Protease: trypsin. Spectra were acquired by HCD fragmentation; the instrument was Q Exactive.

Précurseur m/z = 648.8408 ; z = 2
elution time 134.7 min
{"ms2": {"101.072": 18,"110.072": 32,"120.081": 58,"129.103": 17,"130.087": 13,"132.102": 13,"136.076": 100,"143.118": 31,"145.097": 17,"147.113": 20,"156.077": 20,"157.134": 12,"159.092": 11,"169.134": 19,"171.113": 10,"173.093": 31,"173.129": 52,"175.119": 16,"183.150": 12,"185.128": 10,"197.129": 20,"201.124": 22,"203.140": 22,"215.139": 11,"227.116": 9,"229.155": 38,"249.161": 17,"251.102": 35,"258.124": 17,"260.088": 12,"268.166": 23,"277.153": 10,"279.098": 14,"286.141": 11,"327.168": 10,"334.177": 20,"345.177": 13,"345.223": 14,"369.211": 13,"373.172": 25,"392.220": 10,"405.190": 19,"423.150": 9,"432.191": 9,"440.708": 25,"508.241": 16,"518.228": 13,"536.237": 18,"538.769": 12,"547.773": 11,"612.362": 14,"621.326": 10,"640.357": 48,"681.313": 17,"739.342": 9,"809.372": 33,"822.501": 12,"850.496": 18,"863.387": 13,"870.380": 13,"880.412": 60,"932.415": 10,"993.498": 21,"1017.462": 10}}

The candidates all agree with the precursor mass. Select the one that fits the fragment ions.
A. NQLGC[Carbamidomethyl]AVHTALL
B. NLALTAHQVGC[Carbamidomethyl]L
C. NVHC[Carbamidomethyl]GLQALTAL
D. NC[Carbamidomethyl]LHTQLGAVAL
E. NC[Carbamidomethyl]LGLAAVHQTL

Option C, NVHC[Carbamidomethyl]GLQALTAL. Matched b and y ion counts: 3 for A, 1 for B, 9 for C, 3 for D and 1 for E.

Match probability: 99%
Interpreted peaks:
* 880.412 = b8
* 809.372 = b7
* 110.072 = Imm-H
* 440.708 = b8++
* 203.140 = y2
* 993.498 = b9
* 405.190 = b7++
* 101.072 = Imm-Q
* 681.313 = b6
* 863.387 = b8-NH3
* 132.102 = y1
* 538.769 = b10-H2O++
* 547.773 = b10++
* 185.128 = y2-H2O
* 432.191 = b8-NH3++